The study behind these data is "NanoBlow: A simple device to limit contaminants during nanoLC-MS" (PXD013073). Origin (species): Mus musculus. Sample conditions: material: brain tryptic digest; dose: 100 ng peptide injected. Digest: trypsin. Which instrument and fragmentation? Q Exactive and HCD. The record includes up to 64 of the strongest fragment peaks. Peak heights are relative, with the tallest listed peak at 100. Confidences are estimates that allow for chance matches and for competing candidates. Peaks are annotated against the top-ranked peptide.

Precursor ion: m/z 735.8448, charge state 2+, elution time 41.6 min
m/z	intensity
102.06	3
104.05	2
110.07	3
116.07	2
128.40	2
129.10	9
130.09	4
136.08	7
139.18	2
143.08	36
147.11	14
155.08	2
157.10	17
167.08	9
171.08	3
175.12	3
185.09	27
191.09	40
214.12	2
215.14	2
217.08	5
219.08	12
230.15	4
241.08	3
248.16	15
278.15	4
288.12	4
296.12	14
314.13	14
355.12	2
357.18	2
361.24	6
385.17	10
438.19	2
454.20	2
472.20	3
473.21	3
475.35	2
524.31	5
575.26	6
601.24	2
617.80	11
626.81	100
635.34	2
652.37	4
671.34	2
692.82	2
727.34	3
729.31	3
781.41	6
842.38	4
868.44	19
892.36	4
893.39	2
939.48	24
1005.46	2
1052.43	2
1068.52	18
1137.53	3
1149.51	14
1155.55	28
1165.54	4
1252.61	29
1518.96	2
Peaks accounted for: immonium E 102.06; immonium M 104.05; y1-H2O 129.10; y1-NH3 130.09; immonium Y 136.08; y1 147.11; PS-CO internal 157.10; PS-H2O internal 167.08; PS internal 185.09; a2 191.09; LT internal 215.14; SE internal 217.08; b2 219.08; y2-H2O 230.15; y2 248.16; SEA internal 288.12; PSE-H2O internal 296.12; PSE internal 314.13; y3 361.24; PSEA internal 385.17; PSEAS internal 472.20; y4 524.31; PSEASE internal 601.24; y11-H2O²⁺ 617.80; y11²⁺ 626.81; y5-NH3 635.34; y5 652.37; parent-NH3²⁺ 727.34; y6 781.41; y7 868.44; y8 939.48; y9 1068.52; y10 1155.55; y11 1252.61
Best match: SMPSEASEQYLTK, probability 0.99
Elemental formula: C62H99N15O24S
Calculated mass: 1469.6708 Da
Share of listed intensity explained: 79%
Cleavages seen: 11 of 12
Protein: Neuronal cell adhesion molecule (Nrcam, Q810U4)
Location: 724-736
Organism: Mus musculus